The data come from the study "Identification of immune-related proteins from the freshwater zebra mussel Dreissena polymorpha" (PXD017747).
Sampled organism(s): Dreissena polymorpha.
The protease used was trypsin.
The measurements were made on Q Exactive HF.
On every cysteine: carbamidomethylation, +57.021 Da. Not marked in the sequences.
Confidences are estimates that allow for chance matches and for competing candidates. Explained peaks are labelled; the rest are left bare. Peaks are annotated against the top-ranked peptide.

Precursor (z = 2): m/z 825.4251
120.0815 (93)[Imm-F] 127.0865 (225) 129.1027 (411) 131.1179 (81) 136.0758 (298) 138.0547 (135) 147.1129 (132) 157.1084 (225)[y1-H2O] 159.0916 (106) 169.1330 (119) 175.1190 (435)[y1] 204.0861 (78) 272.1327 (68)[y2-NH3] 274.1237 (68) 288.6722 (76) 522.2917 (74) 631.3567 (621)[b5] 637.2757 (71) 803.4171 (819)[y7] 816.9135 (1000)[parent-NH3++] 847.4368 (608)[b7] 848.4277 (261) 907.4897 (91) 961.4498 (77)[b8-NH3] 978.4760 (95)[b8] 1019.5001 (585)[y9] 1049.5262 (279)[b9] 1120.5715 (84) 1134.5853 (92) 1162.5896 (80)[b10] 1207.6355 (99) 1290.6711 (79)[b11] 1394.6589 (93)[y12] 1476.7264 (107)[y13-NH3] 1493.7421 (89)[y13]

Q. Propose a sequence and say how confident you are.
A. RVIFDTDMALQANR, probability 99%

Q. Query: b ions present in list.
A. b5, b7, b8, b9, b10 and b11.

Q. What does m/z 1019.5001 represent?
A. m/z 1019.5001 is labelled y9, which refers to the last 9 residues (TDMALQANR), charge 1+.

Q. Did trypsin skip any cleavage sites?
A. 1, on the C-terminal side of R1.